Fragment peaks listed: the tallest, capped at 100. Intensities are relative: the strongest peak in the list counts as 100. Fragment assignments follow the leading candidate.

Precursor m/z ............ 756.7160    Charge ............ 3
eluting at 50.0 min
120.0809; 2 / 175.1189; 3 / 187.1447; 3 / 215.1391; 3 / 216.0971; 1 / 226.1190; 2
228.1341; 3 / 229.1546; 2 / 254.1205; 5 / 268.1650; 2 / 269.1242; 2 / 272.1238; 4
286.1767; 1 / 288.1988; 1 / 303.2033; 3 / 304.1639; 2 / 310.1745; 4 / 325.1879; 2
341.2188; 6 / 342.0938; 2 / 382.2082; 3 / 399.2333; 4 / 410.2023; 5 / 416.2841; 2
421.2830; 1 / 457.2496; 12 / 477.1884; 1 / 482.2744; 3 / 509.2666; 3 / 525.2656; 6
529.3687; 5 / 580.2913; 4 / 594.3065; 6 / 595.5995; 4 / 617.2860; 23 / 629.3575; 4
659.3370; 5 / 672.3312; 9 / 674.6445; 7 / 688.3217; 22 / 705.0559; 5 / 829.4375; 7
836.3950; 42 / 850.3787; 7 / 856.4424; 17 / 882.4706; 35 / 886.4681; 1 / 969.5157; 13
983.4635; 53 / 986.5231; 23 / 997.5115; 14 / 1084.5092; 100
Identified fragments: y1 at 175.1189 | y4 at 457.2496 | y5 at 594.3065 | y7 at 856.4424 | y8 at 969.5157 | b2 at 215.1391 | b3 at 286.1767 | y17-NH3++ at 983.4635 | b3-H2O at 268.1650 | a2 at 187.1447 | internal-AVG at 228.1341 | internal-LAVG at 341.2188 | imm. F at 120.0809
Best hit: TLAVGC[+57.0215]HDLGQFIVYHPQGR
Posterior probability: 90%
Modifications: carbamidomethylation on C6
Elemental formula: C101H154N30O28S
Precursor mass error: -0.3 ppm
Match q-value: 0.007
Observed mass: 2267.126 Da
Order taken from the database: T1-L2, V4-F12, V14-Y15, P17-G19

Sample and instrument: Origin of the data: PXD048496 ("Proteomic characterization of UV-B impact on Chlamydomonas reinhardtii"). Organism(s): Chlamydomonas reinhardtii. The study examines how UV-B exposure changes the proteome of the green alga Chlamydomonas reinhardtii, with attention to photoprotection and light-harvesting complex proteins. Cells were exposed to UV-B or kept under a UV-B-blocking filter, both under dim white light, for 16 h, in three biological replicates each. Conditions of this sample: material: cells, membrane-enriched pellet; treatment: UV-B; time: 16 h; medium: High Salt Medium. Proteins were subjected to digestion with trypsin. Source instrument: Q Exactive HF.